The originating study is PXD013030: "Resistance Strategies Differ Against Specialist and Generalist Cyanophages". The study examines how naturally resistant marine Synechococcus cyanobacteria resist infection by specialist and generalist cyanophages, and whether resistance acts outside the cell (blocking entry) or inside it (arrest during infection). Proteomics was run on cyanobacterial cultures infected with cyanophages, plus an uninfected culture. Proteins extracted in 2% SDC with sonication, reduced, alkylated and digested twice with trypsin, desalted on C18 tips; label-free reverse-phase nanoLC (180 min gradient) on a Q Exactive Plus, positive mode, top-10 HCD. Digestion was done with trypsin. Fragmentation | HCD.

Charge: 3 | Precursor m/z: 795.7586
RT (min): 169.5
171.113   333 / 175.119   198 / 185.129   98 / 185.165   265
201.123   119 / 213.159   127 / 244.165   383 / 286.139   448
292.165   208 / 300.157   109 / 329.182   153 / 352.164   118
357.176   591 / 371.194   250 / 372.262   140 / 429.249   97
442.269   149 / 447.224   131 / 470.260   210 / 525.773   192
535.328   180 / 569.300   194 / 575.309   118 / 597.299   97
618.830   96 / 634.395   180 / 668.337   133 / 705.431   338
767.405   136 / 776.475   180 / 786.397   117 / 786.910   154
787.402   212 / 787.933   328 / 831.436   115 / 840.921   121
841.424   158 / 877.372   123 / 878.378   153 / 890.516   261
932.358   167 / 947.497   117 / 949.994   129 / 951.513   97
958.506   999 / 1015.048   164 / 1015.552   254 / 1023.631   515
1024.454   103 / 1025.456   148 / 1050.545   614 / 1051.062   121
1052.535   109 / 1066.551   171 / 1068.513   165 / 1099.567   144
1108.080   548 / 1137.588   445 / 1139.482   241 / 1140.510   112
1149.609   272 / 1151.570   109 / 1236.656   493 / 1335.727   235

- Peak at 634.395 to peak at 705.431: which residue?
  The difference is 71.036, which corresponds to alanine (A), residue mass 71.037.

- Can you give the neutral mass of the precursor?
  2384.254 Da = 3 × (m/z − 1.00728).

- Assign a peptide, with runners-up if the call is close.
  AVDALPDRLDAVVC(cam)NAAVYKPK
Estimated confidence: secure

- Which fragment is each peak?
  244.165 y2, 372.262 y3, 535.328 y4, 634.395 y5, 705.431 y6, 890.516 y8, 1050.545 y9, 525.773 y9²⁺, 1149.609 y10, 575.309 y10²⁺, 958.506 y17²⁺, 1015.048 y18²⁺, 1108.080 y20²⁺, 171.113 b2, 286.139 b3, 357.176 b4, 470.260 b5, 1066.551 b10, 1137.588 b11, 569.300 b11²⁺, 1236.656 b12, 618.830 b12²⁺, 1335.727 b13, 840.921 b16²⁺, 949.994 y17-NH3²⁺, 1099.567 y20-NH3²⁺, 329.182 a4, 442.269 a5, 185.129 int(AL), 292.165 int(YK), 300.157 int(DAL), 597.299 int(PDRLD), 668.337 int(PDRLDA), 841.424 b16²⁺ isotope, 1015.552 y18²⁺ isotope

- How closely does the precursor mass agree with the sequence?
  We calculate m/z 795.7580, so the error is +0.7 ppm.

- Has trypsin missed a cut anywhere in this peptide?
  The count is 1, after R8.

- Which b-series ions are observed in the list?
  b2, b3, b4, b5, b10, b11, b12, b13 and b16.